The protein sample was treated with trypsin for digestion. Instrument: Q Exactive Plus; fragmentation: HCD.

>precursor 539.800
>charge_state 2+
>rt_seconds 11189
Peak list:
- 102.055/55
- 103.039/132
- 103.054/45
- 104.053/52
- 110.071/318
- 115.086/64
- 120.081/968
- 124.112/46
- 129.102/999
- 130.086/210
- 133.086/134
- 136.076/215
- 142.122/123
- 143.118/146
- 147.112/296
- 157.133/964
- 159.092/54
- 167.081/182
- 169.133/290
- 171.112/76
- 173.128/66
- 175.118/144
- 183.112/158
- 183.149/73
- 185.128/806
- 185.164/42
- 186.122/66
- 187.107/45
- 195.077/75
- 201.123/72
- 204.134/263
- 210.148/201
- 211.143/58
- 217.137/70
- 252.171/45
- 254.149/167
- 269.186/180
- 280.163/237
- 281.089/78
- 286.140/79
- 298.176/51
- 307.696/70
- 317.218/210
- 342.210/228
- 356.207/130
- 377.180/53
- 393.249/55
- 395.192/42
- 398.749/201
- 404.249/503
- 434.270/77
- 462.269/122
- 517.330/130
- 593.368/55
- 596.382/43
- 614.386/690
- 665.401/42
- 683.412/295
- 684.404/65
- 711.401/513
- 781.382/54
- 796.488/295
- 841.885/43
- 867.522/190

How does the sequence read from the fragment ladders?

The neutral mass of the precursor (m/z 539.800, 2+) is 1077.585 Da.

Reading from the C-terminal end, the y series starts at water plus a proton (19.018):
y1 147.112: +128.094 = K
y2 204.134: +57.022 = G
y3 317.218: +113.084 = L/I
y4 404.249: +87.031 = S
y5 517.330: +113.081 = L/I
y6 614.386: +97.056 = P
y7 781.382: +166.996 = S(+79.97)
MH+ - last y ion: 297.21 = a stretch that the mass alone does not identify

Combined: [297.21]S[Phospho]PLSLGK. These steps give only the mass of each gap. Any L could be I.

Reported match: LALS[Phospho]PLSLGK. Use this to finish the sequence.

The gap of 297.21 is LAL, calculated 297.205.
Calculated mass 1077.584 Da; observed 1077.585 Da.

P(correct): 99%
Ions assigned: {"129.102": "y1-18", "130.086": "y1-17", "143.118": "internal LG-28", "147.112": "y1", "157.133": "a2", "171.112": "internal LG", "173.128": "internal LS-28", "183.112": "internal LS-18", "183.149": "internal PL-28", "185.128": "b2", "186.122": "y2-18", "187.107": "y2-17", "201.123": "internal LS", "204.134": "y2", "211.143": "internal PL", "280.163": "internal PLS-18", "281.089": "internal LS[Phospho]", "298.176": "internal PLS", "307.696": "y6^2", "317.218": "y3", "342.210": "y7-98^2", "398.749": "y8-98^2", "404.249": "y4", "434.270": "y9-98^2", "517.330": "y5", "614.386": "y6", "683.412": "y7-98", "781.382": "y7", "796.488": "y8-98", "867.522": "y9-98"}